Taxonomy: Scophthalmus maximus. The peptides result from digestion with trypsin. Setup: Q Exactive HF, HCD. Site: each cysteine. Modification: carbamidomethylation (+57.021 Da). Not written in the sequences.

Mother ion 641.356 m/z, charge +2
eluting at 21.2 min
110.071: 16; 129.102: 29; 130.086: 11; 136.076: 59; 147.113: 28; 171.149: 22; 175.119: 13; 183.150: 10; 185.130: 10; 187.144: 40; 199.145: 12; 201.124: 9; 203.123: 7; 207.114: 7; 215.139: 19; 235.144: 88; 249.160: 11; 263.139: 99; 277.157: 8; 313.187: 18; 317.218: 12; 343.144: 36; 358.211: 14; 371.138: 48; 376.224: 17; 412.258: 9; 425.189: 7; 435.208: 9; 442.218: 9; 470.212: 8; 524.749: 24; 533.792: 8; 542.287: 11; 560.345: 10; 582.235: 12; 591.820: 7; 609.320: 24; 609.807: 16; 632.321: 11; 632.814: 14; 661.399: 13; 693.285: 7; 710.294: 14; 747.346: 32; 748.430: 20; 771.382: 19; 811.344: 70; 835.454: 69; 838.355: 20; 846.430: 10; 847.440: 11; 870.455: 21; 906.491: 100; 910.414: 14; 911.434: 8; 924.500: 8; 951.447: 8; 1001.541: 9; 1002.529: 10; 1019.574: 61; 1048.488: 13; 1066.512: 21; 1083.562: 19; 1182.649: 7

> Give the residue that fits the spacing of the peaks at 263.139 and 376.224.
The two peaks differ by 113.085; this matches leucine or isoleucine (L/I), residue mass 113.084.

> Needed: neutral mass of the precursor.
Evaluating 2 × (m/z − 1.00728) gives 1280.697 Da.

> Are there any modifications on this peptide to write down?
No.

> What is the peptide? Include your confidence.
VYIASSTGSVAVK (99%)

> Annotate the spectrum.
[(906.49, "y10"), (263.14, "b2"), (235.14, "a2"), (835.45, "y9"), (1019.57, "y11"), (136.08, "immonium Y"), (129.10, "y1-H2O"), (147.11, "y1"), (748.43, "y8"), (376.22, "b3"), (358.21, "b3-H2O"), (661.40, "y7"), (317.22, "y3"), (130.09, "y1-NH3"), (249.16, "int(YI-CO)"), (185.13, "int(IA)"), (560.35, "y6"), (277.16, "int(YI)"), (1182.65, "y12"), (591.82, "y12++")]

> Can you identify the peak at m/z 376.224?
Ion: b3. m/z: 376.224. Corresponds to the first 3 residues (VYI), charge 1+.

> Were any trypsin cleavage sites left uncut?
Zero missed sites.

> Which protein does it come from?
Soluble scavenger receptor cysteine-rich domain-containing protein SSC5D (SMAX5B_008157, A0A2U9CTD0), residues 5 to 17; the same sequence is also encoded elsewhere (other genes: 1).